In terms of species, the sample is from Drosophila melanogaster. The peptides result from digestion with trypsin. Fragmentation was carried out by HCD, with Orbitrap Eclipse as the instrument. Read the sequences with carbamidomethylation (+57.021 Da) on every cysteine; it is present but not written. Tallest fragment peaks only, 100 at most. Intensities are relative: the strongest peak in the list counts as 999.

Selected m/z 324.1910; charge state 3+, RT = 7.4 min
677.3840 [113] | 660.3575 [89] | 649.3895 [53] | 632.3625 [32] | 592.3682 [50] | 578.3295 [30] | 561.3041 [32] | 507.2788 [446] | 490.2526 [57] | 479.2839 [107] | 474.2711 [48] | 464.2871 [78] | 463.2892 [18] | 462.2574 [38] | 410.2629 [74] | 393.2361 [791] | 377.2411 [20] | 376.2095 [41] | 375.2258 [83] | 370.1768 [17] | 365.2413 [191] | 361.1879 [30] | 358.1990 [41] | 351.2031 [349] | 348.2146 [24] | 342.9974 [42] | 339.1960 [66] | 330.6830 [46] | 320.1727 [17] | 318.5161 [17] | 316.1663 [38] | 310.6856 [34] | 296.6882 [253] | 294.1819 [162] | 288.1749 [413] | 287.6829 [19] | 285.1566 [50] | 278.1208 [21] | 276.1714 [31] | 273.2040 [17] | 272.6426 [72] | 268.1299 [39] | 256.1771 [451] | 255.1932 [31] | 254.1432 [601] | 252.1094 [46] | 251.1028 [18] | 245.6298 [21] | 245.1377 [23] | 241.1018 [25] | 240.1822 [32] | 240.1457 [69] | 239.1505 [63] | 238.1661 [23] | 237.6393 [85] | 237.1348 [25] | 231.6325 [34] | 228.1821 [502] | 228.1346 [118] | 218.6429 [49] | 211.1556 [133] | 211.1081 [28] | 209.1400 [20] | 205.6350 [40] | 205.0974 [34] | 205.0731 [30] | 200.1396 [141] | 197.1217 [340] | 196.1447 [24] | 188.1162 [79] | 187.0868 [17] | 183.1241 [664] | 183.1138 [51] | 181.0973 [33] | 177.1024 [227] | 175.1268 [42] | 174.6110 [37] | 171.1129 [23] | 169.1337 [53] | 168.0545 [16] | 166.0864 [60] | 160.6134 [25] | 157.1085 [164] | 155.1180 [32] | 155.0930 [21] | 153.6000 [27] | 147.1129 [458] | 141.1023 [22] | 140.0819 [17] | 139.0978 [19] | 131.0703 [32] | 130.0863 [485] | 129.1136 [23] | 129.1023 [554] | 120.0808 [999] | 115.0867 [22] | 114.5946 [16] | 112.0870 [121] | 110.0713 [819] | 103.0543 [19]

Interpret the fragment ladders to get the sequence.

For precursor m/z 324.1910 and charge 3+: neutral mass 969.551 Da.

y ions, from the C-terminus, starting at water plus a proton (19.018):
y1 147.1129: +128.0951 = K
y2 294.1819: +147.0690 = F
y3 351.2031: +57.0212 = G
y4 464.2871: +113.0840 = L/I
y5 578.3295: +114.0424 = N
Difference between MH+ and the last y ion: 392.23 = a gap, left open

Start at 1.007 (a proton) and follow the b series from the N-terminus:
b2 256.1771: +255.1698 = a mass that would fit R + V
b3 393.2361: +137.0590 = H
b4 507.2788: +114.0427 = N
b6 677.3840: +170.1052 = a mass that would fit A + V, or G + L/I
Whole peptide (MH+, less water) minus the last b ion: 275.16 = a mass that would fit F + K

So far the sequence reads [gap 255.1698]HNLGFK, with masses in place of the unread parts. Mass does not tell L from I, so L stands for either.

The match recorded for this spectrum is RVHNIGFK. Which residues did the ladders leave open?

255.1698 = RV (calculated 255.170)
Calculated mass 969.551 Da; observed 969.551 Da.

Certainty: 0.99
Assignments: 110.07 [imm H]; 112.09 [imm R-NH3]; 120.08 [b2-NH3++]; 129.10 [y1-H2O+]; 129.11 [a1+]; 130.09 [y1-NH3+]; 147.11 [y1+]; 171.11 [internal IG]; 177.10 [internal GF-CO]; 188.12 [b3-H2O++]; 197.12 [b3++]; 200.14 [internal NI-CO]; 205.10 [internal GF]; 209.14 [internal VH-CO]; 228.13 [internal NI]; 228.18 [a2+]; 237.13 [internal VH]; 238.17 [b2-H2O+]; 239.15 [b2-NH3+]; 245.14 [b4-H2O++]; 245.63 [b4-NH3++]; 252.11 [internal HN]; 254.14 [b4++]; 256.18 [b2+]; 276.17 [y2-H2O+]; 285.16 [internal NIG]; 294.18 [y2+]; 310.69 [b5++]; 318.52 [precursor-NH3+++]; 330.68 [b6-NH3++]; 339.20 [b6++]; 351.20 [y3+]; 358.20 [y6++]; 365.24 [a3+]; 375.23 [b3-H2O+]; 376.21 [b3-NH3+]; 393.24 [b3+]; 464.29 [y4+]; 479.28 [a4+]; 490.25 [b4-NH3+]; 507.28 [b4+]; 561.30 [y5-NH3+]; 578.33 [y5+]; 649.39 [a6+]; 660.36 [b6-NH3+]; 677.38 [b6+]